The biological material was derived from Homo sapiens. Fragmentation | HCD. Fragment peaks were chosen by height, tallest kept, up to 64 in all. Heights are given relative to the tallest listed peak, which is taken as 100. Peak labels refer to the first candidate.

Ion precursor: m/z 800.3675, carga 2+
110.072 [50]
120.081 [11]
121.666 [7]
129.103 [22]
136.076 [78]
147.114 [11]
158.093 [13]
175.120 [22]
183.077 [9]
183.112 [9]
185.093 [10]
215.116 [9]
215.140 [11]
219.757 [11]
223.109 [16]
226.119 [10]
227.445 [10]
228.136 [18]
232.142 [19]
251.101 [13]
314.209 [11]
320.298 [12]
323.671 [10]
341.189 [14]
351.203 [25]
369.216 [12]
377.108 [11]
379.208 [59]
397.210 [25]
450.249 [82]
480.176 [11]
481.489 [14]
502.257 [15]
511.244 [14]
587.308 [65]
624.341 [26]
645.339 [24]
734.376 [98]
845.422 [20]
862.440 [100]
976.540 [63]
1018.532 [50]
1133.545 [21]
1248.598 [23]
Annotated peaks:
ion	m/z
y1	175.120
y2	232.142
y3	379.208
y4	450.249
y5	587.308
y6	734.376
y7	862.440
y9	1018.532
y10	1133.545
y11	1248.598
b2	251.101
y1-NH3	158.093
y2-NH3	215.116
y7-NH3	845.422
a2	223.109
internal-VQ	228.136
immonium H	110.072
immonium F	120.081
immonium Y	136.076
Putative IDs:
1. YSTDDGVQFHAFGR (0.99)
Modifications: none
Mass error: +5.7 ppm
Share of listed intensity explained: 66%
Cleavages seen: 11 of 13
Residues the ladder does not order: Y1-S2, G6-V7